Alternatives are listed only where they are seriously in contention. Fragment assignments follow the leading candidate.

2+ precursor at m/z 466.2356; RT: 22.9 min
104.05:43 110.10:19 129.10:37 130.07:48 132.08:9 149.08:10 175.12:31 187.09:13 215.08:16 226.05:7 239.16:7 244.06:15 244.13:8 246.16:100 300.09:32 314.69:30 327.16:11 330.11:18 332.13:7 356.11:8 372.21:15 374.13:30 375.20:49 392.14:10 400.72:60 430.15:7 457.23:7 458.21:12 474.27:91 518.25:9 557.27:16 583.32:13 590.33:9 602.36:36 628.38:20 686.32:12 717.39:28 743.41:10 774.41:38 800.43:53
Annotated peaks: 175.12 is y1 +R; 246.16 is y2 +A; 375.20 is y3 +E; 474.27 is y4 +V; 602.36 is y5 +K; 717.39 is y6 +D; 774.41 is y7 +G; 215.08 is b2 +[Delta:H(2)C(2)]-MG; 330.11 is b3 +D; 458.21 is b4 +K; 557.27 is b5 +V; 686.32 is b6 +E; 130.07 is a1; 187.09 is a2; 457.23 is precursor-H2O++; 244.13 is internal DK; 104.05 is immonium M
Sequence: [Delta:H(2)C(2)]-MGDKVEAR
Probability correct: 65%
Close rivals: anything else, 35%
Measured neutral mass: 930.457 Da

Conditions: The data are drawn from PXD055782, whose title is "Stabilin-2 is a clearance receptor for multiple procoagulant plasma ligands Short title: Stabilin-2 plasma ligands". The sample analysed here came from Homo sapiens. Recorded for this sample: material: cultured cells incubated with human plasma; treatment: human plasma and biotin (TurboID proximity labeling); extract: streptavidin pull-down of biotinylated proteins. The peptides result from digestion with trypsin. Run on Q Exactive, fragmented with HCD.